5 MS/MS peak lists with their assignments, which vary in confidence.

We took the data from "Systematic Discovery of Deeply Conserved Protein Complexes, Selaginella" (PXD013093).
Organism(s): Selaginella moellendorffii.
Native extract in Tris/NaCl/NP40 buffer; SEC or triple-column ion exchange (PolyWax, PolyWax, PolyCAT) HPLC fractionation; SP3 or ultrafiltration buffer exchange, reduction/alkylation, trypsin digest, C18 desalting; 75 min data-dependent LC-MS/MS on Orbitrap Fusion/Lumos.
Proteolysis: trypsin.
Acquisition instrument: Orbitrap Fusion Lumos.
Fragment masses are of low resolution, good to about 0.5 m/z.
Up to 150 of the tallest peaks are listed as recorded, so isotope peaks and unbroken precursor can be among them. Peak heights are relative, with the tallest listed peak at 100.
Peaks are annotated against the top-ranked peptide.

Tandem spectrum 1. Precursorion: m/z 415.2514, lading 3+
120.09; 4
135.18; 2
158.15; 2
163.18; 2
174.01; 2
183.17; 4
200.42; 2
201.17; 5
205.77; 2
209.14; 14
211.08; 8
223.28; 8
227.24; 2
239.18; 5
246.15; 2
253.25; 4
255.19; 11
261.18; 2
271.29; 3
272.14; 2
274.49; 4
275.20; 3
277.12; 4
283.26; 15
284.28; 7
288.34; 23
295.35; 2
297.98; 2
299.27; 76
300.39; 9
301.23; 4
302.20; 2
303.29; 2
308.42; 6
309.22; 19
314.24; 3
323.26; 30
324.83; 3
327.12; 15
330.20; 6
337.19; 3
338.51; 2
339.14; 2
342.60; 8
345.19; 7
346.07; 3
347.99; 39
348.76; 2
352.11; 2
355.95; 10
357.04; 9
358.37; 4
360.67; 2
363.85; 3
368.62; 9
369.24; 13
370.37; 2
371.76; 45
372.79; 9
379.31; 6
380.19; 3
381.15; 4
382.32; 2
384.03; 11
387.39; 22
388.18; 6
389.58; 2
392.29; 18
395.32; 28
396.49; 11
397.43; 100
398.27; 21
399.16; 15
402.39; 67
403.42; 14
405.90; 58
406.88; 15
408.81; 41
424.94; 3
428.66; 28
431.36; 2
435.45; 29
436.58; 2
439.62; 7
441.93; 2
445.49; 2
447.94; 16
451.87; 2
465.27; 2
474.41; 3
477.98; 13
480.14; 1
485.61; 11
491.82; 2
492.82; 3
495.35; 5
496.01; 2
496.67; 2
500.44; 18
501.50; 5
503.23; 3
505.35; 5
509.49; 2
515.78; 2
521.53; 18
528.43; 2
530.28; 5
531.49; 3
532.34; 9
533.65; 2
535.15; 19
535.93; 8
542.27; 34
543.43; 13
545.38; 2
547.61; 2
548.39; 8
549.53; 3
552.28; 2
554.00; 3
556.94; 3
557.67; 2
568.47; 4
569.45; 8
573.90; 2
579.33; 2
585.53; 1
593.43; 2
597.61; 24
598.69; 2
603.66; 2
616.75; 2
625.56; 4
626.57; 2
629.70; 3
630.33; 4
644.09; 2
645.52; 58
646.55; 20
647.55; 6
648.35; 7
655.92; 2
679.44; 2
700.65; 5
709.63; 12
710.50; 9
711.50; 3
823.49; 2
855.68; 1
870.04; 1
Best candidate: no confident match

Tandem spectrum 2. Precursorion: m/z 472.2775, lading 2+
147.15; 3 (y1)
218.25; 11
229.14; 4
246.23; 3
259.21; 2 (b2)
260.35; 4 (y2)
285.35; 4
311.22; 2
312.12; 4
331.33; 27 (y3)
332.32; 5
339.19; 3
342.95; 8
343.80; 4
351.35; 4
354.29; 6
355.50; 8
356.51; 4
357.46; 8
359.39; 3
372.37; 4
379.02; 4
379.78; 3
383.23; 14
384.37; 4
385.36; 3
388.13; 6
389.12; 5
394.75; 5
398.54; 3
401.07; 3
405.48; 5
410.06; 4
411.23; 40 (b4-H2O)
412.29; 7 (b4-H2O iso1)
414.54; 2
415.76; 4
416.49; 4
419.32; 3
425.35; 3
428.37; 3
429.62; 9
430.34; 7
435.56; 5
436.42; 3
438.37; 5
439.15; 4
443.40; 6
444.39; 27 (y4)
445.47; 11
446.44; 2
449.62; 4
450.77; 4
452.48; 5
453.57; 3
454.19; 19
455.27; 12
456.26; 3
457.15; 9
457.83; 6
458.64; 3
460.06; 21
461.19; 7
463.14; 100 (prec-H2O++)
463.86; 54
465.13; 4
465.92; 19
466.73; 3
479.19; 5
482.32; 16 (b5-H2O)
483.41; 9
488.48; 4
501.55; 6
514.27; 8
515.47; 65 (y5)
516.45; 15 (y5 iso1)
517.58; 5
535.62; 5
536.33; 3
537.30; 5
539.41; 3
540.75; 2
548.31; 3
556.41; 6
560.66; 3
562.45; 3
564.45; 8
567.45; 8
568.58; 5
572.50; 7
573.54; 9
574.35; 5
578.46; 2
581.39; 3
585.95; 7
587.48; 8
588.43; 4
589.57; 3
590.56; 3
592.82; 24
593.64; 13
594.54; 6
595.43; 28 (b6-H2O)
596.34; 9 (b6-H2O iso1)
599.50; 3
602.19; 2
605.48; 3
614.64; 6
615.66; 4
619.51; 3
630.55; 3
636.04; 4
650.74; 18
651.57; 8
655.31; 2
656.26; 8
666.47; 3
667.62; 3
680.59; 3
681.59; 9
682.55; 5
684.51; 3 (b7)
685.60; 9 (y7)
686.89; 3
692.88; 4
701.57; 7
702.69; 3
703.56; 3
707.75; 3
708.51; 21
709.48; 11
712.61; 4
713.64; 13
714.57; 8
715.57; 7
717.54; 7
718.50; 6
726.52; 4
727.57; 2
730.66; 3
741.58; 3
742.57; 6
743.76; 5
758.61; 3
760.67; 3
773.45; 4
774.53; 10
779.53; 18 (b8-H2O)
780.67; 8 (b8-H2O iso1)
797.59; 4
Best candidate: EEAVALALK (fairly confident, 90%)
Molecular formula: C42H74N10O14
Explained intensity: 32%
From protein: Proteasome subunit alpha type (SELMODRAFT_178123, D8QW83)
Residues: 186-194
Residues the ladder does not order: A3-V4

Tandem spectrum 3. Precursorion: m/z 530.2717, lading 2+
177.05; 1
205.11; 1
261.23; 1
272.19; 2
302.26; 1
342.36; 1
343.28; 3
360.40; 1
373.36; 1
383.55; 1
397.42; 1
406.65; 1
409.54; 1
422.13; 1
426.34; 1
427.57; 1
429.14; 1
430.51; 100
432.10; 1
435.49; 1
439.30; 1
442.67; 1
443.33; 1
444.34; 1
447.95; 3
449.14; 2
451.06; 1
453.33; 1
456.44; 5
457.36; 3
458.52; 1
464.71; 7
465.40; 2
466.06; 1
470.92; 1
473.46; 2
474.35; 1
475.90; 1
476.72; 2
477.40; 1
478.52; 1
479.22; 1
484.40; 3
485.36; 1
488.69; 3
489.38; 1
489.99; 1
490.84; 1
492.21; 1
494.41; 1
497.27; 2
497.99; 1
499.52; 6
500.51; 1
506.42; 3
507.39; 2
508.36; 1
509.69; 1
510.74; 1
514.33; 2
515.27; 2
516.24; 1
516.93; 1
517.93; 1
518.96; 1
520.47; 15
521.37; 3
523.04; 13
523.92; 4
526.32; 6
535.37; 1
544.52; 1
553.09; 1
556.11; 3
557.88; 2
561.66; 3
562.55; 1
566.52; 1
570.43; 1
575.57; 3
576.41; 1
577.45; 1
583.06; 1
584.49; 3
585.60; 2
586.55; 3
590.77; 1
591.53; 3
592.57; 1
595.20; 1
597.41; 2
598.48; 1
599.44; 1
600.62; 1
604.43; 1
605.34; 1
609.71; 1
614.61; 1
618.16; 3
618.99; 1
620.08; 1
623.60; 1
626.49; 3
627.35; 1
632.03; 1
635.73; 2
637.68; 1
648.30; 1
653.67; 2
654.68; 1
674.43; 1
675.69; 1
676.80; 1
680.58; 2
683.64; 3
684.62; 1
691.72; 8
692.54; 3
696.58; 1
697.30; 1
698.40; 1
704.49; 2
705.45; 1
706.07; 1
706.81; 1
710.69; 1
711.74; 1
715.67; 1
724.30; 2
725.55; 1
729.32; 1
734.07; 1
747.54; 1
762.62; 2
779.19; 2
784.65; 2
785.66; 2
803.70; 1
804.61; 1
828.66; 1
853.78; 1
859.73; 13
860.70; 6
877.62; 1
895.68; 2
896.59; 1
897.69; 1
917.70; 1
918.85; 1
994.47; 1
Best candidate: unassigned

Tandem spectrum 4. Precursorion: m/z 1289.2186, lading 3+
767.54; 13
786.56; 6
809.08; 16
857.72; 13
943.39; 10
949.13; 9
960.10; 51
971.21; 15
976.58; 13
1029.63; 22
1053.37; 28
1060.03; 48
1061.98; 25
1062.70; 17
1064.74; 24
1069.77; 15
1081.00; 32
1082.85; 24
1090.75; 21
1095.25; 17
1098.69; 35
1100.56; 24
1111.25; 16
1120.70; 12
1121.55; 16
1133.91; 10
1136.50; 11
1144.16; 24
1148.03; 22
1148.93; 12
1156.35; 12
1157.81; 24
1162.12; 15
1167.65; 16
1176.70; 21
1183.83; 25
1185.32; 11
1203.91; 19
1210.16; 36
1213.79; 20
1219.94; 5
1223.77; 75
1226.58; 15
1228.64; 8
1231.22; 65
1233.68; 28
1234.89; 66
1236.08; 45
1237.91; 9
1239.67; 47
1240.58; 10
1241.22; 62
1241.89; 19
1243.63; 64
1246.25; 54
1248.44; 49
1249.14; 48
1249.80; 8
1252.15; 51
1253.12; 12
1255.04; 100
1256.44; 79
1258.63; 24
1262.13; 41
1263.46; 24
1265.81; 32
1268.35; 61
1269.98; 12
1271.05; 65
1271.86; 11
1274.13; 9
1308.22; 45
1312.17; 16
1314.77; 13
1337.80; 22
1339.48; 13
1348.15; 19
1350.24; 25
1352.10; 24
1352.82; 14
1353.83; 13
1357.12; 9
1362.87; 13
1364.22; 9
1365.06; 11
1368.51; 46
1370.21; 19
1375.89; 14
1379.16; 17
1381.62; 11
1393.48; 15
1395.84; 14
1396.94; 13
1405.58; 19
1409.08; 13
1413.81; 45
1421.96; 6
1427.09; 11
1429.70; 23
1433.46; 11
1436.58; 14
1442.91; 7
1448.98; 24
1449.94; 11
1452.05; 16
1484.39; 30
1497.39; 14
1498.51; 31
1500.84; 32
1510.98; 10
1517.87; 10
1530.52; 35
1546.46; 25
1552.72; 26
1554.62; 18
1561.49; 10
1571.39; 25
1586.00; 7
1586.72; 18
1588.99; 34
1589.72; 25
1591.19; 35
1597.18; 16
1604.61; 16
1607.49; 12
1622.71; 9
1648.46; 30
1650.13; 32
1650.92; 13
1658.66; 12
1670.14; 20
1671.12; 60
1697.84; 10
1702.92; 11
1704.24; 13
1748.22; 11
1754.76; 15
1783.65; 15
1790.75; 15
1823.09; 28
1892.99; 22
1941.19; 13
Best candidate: unassigned

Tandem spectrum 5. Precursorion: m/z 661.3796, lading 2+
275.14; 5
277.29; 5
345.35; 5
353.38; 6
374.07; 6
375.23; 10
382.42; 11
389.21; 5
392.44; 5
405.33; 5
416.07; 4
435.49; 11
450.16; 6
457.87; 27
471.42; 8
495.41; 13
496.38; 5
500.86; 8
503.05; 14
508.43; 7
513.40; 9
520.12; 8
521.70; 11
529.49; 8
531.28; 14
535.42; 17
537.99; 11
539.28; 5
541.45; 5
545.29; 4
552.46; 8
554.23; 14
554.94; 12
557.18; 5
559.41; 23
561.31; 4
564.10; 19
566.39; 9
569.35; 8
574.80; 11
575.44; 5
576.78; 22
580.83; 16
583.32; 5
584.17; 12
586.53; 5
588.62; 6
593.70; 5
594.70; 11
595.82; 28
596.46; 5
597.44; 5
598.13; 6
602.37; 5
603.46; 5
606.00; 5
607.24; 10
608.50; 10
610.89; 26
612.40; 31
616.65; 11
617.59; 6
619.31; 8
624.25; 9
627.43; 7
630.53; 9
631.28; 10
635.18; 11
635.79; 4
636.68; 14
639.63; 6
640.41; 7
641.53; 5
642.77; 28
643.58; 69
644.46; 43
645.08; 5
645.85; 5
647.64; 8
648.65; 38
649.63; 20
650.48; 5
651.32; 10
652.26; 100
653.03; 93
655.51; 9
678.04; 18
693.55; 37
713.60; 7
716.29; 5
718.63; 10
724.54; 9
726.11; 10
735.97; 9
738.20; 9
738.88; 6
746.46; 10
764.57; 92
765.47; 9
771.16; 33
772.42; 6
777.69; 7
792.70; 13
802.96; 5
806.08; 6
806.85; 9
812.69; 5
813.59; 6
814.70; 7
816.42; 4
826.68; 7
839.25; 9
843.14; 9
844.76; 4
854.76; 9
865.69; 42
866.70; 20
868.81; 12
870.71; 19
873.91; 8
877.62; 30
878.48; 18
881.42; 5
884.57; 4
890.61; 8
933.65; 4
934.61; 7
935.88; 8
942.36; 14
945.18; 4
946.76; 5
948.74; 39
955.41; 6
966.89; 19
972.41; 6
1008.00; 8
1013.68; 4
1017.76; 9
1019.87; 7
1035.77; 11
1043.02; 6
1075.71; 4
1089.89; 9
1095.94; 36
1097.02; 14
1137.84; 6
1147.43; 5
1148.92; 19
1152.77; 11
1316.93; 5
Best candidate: no peptide assigned